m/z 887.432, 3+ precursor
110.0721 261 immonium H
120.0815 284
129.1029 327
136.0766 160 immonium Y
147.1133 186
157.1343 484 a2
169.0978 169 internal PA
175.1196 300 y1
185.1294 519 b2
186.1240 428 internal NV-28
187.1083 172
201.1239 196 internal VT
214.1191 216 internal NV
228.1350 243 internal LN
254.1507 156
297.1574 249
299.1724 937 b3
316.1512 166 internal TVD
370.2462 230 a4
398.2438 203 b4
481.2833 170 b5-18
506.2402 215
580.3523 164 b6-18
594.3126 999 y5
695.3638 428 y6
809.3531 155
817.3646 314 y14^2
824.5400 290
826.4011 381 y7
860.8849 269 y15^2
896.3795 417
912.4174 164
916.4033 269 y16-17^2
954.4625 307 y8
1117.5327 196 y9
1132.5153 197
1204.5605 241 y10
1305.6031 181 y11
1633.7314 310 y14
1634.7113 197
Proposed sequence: ALNVTVDVQSPAC(cam)TSYQMTPQGHR
Match probability: 99%
Modified residues: carbamidomethylation on C13; Calculated mass: 2659.2483 Da; Bond coverage: 13 of 23; Source protein: Inner centromere protein (INCENP, Q9NQS7); Position in protein: 789-812; Protein's organism: Homo sapiens; Neutral mass: 2659.274 Da; Order not shown by the fragments: A1-L2, T5-Q9, P11-C13, P20-H23

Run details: This one is from Homo sapiens. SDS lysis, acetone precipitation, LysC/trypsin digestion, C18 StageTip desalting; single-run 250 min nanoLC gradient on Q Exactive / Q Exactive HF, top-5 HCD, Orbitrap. Cleaved with trypsin. Precursor fragmentation: HCD.